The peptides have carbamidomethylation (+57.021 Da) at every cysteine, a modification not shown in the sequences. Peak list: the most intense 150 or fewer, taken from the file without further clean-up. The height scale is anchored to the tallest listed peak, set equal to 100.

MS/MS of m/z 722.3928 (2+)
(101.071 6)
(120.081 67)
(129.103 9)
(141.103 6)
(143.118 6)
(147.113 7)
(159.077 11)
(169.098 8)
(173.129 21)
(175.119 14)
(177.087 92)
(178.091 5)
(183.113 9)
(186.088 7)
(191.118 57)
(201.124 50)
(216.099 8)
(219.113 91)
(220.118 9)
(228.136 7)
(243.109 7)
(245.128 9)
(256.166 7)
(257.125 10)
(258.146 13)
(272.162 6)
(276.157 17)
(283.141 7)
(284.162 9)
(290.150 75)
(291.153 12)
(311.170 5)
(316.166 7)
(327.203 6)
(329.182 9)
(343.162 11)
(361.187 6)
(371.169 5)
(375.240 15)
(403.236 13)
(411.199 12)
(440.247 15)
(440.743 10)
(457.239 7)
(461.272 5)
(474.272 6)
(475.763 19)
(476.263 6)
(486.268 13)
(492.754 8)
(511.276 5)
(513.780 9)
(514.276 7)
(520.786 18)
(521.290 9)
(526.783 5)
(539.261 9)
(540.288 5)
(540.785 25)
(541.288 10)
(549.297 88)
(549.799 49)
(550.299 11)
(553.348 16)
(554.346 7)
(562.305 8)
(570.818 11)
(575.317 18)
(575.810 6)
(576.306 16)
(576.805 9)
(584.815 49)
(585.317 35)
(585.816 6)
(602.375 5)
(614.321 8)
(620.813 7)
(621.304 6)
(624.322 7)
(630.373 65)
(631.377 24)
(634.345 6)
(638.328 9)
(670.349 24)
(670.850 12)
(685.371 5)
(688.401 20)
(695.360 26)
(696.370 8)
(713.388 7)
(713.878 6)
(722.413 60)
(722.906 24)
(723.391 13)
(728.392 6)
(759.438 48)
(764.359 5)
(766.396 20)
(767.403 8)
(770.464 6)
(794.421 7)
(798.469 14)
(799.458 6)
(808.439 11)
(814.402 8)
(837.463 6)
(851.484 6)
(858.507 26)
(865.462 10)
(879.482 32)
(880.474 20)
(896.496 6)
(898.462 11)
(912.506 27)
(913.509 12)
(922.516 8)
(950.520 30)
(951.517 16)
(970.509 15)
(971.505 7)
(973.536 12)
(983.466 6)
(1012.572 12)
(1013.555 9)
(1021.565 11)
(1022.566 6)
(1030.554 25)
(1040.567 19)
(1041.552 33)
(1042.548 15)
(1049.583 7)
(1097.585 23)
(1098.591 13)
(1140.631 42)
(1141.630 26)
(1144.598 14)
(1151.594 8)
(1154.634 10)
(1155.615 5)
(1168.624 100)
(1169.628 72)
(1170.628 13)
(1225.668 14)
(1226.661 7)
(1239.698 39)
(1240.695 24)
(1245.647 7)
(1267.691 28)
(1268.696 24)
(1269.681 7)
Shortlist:
1) FAALARPANQGAVTG, high
Modifications: none
Formula: C63H102N20O19
Calculated mass: 1442.7630 Da
Error: +5.6 ppm
Intensity explained: 63%
Cleavages seen: 11 of 14
Precursor neutral mass: 1442.771 Da
Residues the ladder does not order: F1-A2, P7-A8, T14-G15
Peaks accounted for: 101.071: immonium Q | 120.081: immonium F | 141.103: int. PA-CO | 159.077: y2-H2O | 169.098: int. PA | 177.087: y2 | 178.091: y2 isotope | 186.088: int. AN | 191.118: a2 | 219.113: b2 | 220.118: b2 isotope | 228.136: int. GAV | 243.109: int. NQ | 256.166: int. AAL | 257.125: int. QGA | 258.146: y3-H2O | 272.162: int. AVT | 276.157: y3 | 283.141: int. PAN | 290.150: b3 | 291.153: b3 isotope | 327.203: int. AALA | 329.182: y4-H2O | 371.169: int. ANQG | 375.240: a4 | 403.236: b4 | 411.199: int. PANQ | 474.272: b5 | 520.786: b10 2+ | 521.290: b10 2+ isotope | 539.261: int. PANQGA | 540.288: b11-H2O 2+ | 540.785: b11-NH3 2+ | 541.288: b11-NH3 2+ isotope | 549.297: b11 2+ | 549.799: b11 2+ isotope | 550.299: b11 2+ 2nd isotope | 575.810: b12-H2O 2+ | 576.306: b12-NH3 2+ | 576.805: b12-NH3 2+ isotope | 584.815: b12 2+ | 585.317: b12 2+ isotope | 585.816: b12 2+ 2nd isotope | 602.375: a6 | 630.373: b6 | 631.377: b6 isotope | 634.345: b13 2+ | 713.388: prec-H2O 2+ | 713.878: prec-NH3 2+ | 770.464: a8 | 798.469: b8 | 814.402: y9 | 912.506: b9 | 913.509: b9 isotope | 970.509: y10 | 971.505: y10 isotope | 1012.572: a10 | 1040.567: b10 | 1041.552: y11 | 1042.548: y11 isotope | 1097.585: b11 | 1098.591: b11 isotope | 1140.631: a12 | 1141.630: a12 isotope | 1151.594: b12-NH3 | 1154.634: y12 | 1168.624: b12 | 1169.628: b12 isotope | 1170.628: b12 2nd isotope | 1225.668: y13 | 1226.661: y13 isotope | 1239.698: a13 | 1240.695: a13 isotope | 1267.691: b13 | 1268.696: b13 isotope
Likely co-fragmented peptide: LSTNGDVALNNTVK (2+), giving 147.113: y1 | 201.124: b2 | 461.272: y4 | 575.317: y5 | 688.401: y6 | 759.438: y7 | 858.507: y8 | 973.536: y9 | 1030.554: y10 | 1144.598: y11 | 1245.647: y12

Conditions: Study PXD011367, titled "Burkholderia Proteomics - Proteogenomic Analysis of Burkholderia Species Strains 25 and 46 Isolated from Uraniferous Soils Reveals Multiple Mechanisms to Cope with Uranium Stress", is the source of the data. Organism(s): Burkholderia sp. H5.7(2011). The sample was digested using trypsin. Mass spectrometer: Q Exactive.